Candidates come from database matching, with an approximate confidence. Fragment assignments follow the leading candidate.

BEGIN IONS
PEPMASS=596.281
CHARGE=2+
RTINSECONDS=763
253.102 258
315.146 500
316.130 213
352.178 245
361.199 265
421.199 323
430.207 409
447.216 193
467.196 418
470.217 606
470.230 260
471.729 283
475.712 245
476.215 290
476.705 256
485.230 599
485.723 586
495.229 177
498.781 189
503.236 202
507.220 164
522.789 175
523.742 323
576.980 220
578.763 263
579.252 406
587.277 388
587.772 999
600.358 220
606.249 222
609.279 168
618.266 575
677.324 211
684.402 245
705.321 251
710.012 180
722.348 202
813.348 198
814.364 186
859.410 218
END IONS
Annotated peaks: 470.217 -> y3, 813.348 -> y6, 475.712 -> y7++, 722.348 -> b6, 859.410 -> b7, 430.207 -> b7++, 315.146 -> y2-H2O, 316.130 -> y2-NH3, 467.196 -> y7-NH3++, 523.742 -> y8-NH3++, 361.199 -> b3-H2O, 606.249 -> b5-NH3, 705.321 -> b6-NH3, 421.199 -> b7-H2O++, 485.230 -> b8-H2O++, 485.723 -> b8-NH3++, 587.277 -> parent-H2O++, 587.772 -> parent-NH3++, 476.215 -> y7++ isotope
Peptide: QLHDEVHQW - confident
Modified residues: none; Calculated mass: 1190.5469 Da; Explained intensity: 59%; Bonds covered: 4 of 8; From protein: Neuroendocrine convertase 2 (Pcsk2, P21661); Location: 420-428; Species: Mus musculus; Order taken from the database: Q1-L2, D4-V6, Q8-W9

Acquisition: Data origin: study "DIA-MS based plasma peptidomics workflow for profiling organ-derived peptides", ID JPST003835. Species: Mus musculus. Experimental condition: material: pancreas; extract: endogenous peptide extract. Sample preparation did not include digestion with a protease. Data acquired on timsTOF HT.